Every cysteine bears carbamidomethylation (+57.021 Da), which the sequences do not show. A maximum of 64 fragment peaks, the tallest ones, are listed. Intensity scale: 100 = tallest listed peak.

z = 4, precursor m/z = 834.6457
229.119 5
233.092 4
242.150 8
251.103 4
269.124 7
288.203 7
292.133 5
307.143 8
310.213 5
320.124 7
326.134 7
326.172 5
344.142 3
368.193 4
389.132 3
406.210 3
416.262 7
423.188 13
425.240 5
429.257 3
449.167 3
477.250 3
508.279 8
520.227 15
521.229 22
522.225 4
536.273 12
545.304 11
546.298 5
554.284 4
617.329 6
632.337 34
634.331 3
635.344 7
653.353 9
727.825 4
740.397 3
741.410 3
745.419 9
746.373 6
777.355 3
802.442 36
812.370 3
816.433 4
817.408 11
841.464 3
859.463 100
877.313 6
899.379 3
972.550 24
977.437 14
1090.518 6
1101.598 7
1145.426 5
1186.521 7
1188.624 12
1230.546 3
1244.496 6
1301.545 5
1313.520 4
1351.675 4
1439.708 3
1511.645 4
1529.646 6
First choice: EVDPLVYNMSHEDPGNVSYSEIGGLSEQIR selected as M+1
Confidence: 90%
Formula: C143H220N38O52S; Explained intensity: 67%; Bonds covered: 17 of 29; Source protein: 26S proteasome regulatory subunit 10B (PSMC6, P62333); Location: 114-143; Species: Homo sapiens; Residues whose order the peaks leave open: E1-V2, P4-L5, Y7-D13, P14-N16, V17-S18, I29-R30
Marked peaks:
mz,ion
288.203,y2 +IR
416.262,y3 +Q
545.304,y4 +E
632.337,y5 +S
745.419,y6 +L
802.442,y7 +G
859.463,y8 +G
972.550,y9 +I
1101.598,y10 +E
1188.624,y11 +S
1351.675,y12 +Y
229.119,b2 +EV
344.142,b3 +D
554.284,b5 +PL
653.353,b6 +V
1529.646,b13
899.379,b16++ +PGN
841.464,y8-H2O
817.408,y15-H2O++
326.134,b3-H2O
423.188,b4-H2O
536.273,b5-H2O
635.344,b6-H2O
1511.645,b13-H2O
233.092,SY-H2O internal
242.150,QI internal
251.103,SY internal
269.124,PGN internal
310.213,PLV internal
326.172,DPL internal
368.193,PGNV internal
425.240,VDPL internal

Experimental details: Biological source: Homo sapiens. Sample conditions: material: cell line; strain: JHOS2. The digesting enzyme was trypsin. Acquired with HCD fragmentation.